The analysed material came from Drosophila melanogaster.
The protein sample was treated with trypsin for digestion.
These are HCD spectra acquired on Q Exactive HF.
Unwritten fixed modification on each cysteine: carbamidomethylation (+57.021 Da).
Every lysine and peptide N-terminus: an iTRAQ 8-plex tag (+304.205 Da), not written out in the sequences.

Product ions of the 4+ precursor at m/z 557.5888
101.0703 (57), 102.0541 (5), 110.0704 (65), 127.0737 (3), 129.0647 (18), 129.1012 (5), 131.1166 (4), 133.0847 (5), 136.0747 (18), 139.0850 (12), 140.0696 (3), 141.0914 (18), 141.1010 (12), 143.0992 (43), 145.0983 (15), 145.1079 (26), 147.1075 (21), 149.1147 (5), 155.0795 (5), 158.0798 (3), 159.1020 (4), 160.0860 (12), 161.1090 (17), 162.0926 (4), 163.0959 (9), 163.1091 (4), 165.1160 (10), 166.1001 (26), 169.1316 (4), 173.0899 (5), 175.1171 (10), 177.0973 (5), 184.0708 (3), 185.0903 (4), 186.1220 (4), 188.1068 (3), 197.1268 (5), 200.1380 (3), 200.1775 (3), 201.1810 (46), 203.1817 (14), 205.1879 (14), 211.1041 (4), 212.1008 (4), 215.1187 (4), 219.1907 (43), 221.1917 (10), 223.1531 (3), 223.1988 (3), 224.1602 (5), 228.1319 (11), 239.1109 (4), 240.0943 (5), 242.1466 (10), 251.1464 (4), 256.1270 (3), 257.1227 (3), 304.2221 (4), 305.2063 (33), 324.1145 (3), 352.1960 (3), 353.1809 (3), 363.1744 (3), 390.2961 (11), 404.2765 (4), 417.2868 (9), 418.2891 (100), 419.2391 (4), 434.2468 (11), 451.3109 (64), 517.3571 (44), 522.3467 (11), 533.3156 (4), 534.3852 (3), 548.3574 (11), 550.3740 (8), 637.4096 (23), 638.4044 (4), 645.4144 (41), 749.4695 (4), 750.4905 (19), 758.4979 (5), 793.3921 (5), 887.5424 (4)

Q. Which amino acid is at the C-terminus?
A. The residue is lysine (K).

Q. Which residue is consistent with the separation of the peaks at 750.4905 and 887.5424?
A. Observed 137.0519, residue mass 137.0589, matched to histidine (H).

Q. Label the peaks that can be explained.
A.
b1	418.2891
imm. H	110.0704
y1	451.3109
imm. Q	101.0703
b2	517.3571
b3	645.4144
cleaved tag	305.2063
y3	637.4096
y4	750.4905
a1	390.2961
y2	550.3740
b4	758.4979
y5	887.5424
GPAH internal	363.1744
TGP internal	256.1270

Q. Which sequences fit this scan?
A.
1) IVQIQQTGPAHLSVK | 0.99

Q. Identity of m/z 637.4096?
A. Ion: y3. m/z: 637.4096. Corresponds to the last 3 residues (SVK), charge 1+.

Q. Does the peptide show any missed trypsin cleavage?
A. None were missed.

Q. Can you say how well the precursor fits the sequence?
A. Error in ppm: -2.2 (calculated m/z 557.5900).

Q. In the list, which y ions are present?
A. y1, y2, y3, y4 and y5.